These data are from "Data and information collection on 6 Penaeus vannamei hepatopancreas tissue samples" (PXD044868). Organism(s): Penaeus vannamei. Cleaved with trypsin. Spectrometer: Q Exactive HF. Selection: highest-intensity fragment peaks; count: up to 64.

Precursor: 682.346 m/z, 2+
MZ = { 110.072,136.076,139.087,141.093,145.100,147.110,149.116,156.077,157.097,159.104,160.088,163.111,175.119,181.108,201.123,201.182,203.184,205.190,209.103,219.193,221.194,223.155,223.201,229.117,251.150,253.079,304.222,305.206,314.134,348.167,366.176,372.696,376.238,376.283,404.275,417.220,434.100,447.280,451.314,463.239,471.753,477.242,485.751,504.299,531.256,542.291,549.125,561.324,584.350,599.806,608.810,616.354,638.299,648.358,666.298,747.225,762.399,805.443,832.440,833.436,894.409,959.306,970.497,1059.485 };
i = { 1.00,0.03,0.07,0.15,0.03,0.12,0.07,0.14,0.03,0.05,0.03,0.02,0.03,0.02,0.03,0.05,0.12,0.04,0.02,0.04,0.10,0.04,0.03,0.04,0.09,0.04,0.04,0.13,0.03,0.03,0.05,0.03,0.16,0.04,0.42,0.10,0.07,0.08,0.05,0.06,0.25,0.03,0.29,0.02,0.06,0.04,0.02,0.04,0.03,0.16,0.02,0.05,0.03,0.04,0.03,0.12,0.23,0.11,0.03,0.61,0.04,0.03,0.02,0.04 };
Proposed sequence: [+304.2054]-AAGGSNAHLDF 99%
Chemical formula: C52[13C]7H90N17[15N]O19; Explained intensity: 50%; Bonds covered: 9 of 10; From protein: GH5 family protein GH5E (C7M84_015683, A0A423SQ44); Measured neutral mass: 1362.677 Da; Residues the ladder does not order: A1-A2
What each peak is: 110.07 is imm. H, 181.11 is internal AH-CO, 201.12 is internal LD-CO, 209.10 is internal AH, 223.16 is internal HL-CO, 229.12 is internal LD, 251.15 is internal HL, 366.18 is internal HLD, 447.28 is b2, 477.24 is b8-NH3 2+, 485.75 is b8 2+, 504.30 is b3, 531.26 is y4, 542.29 is b9 2+, 561.32 is b4, 599.81 is b10 2+, 648.36 is b5, 762.40 is b6, 805.44 is a7, 833.44 is b7, 970.50 is b8